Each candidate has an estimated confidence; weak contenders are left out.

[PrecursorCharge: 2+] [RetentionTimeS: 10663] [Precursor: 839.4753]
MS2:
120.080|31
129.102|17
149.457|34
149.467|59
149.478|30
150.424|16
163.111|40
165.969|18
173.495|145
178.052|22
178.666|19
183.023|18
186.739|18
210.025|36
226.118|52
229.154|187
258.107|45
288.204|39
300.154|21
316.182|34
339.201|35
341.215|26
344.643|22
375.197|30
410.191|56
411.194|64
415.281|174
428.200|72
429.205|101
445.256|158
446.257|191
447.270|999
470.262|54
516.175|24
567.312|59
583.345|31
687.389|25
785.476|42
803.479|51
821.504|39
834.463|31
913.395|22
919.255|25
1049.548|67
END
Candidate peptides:
1. IVQEIPQLLDAAASPL | moderate
Neutral mass: 1676.936 Da
Peak assignments: y(2) 229.15, y(3) 316.18, b(3) 341.22, b(4) 470.26, b(5) 583.35

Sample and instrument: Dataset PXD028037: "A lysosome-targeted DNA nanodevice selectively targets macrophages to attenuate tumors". Sample species: Mus musculus. Enzyme: trypsin. MS2 spectra: HCD, acquired on Orbitrap Fusion Lumos.